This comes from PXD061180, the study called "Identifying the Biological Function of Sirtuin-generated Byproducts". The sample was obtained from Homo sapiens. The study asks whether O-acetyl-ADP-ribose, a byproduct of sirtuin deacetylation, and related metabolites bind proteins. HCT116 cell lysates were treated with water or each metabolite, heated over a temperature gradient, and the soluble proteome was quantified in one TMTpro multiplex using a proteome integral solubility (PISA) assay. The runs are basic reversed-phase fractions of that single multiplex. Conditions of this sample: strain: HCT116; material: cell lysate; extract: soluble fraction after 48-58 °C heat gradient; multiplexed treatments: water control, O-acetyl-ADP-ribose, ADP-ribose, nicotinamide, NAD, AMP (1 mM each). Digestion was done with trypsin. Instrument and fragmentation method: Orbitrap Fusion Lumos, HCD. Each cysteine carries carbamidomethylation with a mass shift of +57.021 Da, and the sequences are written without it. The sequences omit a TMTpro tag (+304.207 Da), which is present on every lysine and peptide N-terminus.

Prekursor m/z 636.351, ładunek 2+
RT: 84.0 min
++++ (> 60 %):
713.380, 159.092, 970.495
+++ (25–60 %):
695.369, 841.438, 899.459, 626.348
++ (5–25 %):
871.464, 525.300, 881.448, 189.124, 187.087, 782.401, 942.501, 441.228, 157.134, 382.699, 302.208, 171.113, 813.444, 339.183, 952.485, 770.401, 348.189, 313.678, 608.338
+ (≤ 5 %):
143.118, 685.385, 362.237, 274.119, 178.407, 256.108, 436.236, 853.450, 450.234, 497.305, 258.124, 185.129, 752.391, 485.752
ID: GYTSWAIGL
Reliability: 0.99
Alternative assignments: none found
Modifications: only the fixed ones
Chemical formula: C54[13C]7H91N11[15N]2O16
Calculated monoisotopic mass: 1270.6882 Da
Observed mass: 1270.687 Da
Specificity: one end was not made by the enzyme
Annotation: 157.13 -> internal-AI-CO; 159.09 -> immonium W; 171.11 -> y2-H2O; 185.13 -> internal-AI; 189.12 -> y2; 256.11 -> internal-SW-H2O; 258.12 -> internal-WA; 274.12 -> internal-SW; 302.21 -> y3; 362.24 -> b1; 497.31 -> a2; 525.30 -> b2; 608.34 -> b3-H2O; 626.35 -> b3; 685.39 -> a4; 695.37 -> b4-H2O; 713.38 -> b4; 871.46 -> a5; 881.45 -> b5-H2O; 899.46 -> b5; 942.50 -> a6; 952.49 -> b6-H2O; 970.50 -> b6